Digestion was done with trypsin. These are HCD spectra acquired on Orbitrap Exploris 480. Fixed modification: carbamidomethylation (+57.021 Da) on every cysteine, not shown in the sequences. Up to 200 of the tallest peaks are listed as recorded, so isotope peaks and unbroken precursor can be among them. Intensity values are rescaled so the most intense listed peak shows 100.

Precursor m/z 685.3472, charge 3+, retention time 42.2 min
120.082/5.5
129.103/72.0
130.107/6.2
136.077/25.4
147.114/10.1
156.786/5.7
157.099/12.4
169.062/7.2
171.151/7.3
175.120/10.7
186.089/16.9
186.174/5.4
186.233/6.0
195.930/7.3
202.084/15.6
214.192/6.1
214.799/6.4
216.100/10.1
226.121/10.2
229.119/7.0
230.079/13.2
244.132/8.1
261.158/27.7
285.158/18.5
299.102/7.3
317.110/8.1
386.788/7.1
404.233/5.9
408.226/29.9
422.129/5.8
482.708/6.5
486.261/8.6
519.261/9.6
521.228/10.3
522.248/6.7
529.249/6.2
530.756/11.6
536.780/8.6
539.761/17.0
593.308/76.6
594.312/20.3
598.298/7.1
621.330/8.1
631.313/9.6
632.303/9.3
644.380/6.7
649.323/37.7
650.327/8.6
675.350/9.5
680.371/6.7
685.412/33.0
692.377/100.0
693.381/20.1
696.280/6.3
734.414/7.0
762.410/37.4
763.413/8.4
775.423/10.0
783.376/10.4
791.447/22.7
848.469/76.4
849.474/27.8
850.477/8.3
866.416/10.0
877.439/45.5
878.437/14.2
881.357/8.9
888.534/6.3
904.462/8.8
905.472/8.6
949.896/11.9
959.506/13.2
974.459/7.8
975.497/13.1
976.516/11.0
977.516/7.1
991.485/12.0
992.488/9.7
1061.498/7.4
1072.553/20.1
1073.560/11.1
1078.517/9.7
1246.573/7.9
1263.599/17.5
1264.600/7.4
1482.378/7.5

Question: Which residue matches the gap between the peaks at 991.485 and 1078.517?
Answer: For a gap of 87.032, the match is serine (S), with residue mass 87.032.

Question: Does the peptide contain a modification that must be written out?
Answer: Modifications to report: none.

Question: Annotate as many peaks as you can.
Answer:
y1 +K 147.11
y2 +N 261.16
y3 +F 408.23
y5 +GQ 593.31
y6 +V 692.38
y7 +V 791.45
y8 +G 848.47
b4 486.26
b5 +Y 649.32
b6 +L 762.41
b7 +D 877.44
b8 +N 991.49
b9 +S 1078.52
b9++ 539.76
b11 +QG 1263.60
b11++ 632.30
y1-H2O 129.10
y2-NH3 244.13
y4-NH3 519.26
y6-NH3 675.35
y9-NH3 959.51
b5-H2O 631.31
b8-NH3 974.46
b9-NH3 1061.50
b9-H2O++ 530.76
b11-NH3 1246.57
a2 214.19
a5 621.33
a6 734.41
internal-GV 157.10
internal-QG 186.09
internal-NS 202.08
internal-SQ 216.10
internal-LD 229.12
internal-DN 230.08
internal-QGV 285.16
internal-DNS-H2O 299.10
internal-DNS 317.11
internal-LDEY 521.23
immonium F 120.08
immonium Y 136.08
y1-H2O M+1 130.11
y5 M+1 594.31
b5 M+1 650.33
y6 M+1 693.38
b6 M+1 763.41
y8 M+1 849.47
y8 M+2 850.48
b7 M+1 878.44
b8 M+1 992.49
b11 M+1 1264.60

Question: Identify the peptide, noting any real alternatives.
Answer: KLDEYLDNSQGVVGQFNK (secure)

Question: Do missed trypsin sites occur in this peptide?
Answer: 1, on the C-terminal side of K1.